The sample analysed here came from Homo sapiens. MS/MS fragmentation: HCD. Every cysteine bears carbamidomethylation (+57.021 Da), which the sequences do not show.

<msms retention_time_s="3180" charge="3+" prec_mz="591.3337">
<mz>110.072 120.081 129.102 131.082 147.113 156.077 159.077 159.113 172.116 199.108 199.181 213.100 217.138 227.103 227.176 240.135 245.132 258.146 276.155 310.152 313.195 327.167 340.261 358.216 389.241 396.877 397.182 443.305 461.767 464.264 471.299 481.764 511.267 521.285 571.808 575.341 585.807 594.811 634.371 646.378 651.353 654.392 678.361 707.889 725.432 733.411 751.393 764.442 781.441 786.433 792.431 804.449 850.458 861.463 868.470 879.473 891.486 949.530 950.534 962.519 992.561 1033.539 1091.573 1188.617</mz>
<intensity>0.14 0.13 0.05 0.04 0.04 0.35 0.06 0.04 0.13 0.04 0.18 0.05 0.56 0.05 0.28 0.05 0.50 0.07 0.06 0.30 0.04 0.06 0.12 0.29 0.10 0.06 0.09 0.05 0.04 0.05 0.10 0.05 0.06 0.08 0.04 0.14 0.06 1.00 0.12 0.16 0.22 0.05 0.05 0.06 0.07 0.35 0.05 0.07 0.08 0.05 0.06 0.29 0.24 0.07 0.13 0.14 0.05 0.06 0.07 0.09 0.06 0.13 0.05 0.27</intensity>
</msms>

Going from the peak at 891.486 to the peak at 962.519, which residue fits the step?
The gap comes to 71.033. The residue that fits is alanine (A), residue mass 71.037.

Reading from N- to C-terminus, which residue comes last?
Histidine (H)

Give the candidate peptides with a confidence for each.
MLLLLPEAGRPALSPGH
Match probability: 0.99

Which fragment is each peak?
H immonium (110.07) | y1 (156.08) | int(PE-CO) (199.11) | int(LL-CO) (199.18) | y2 (213.10) | a2 (217.14) | int(PE) (227.10) | int(LL) (227.18) | b2 (245.13) | y3 (310.15) | int(LLL) (340.26) | b3 (358.22) | y4 (397.18) | a4 (443.31) | b4 (471.30) | y10^2 (481.76) | int(PEAGR) (511.27) | y12-H2O^2 (585.81) | y12^2 (594.81) | y13^2 (651.35) | y7 (678.36) | y14^2 (707.89) | y15^2 (764.44) | y9 (891.49) | y10 (962.52) | y11 (1091.57) | y12 (1188.62)

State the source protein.
von Willebrand factor C and EGF domain-containing protein (VWCE, Q96DN2), residues 284 to 300.

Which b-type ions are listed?
b2, b3 and b4.

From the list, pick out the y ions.
y1, y2, y3, y4, y7, y9, y10, y11, y12, y13, y14 and y15.

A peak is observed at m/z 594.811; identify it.
The peak at m/z 594.811 comes from y12^2, that is, the last 12 residues (PEAGRPALSPGH), charge 2+.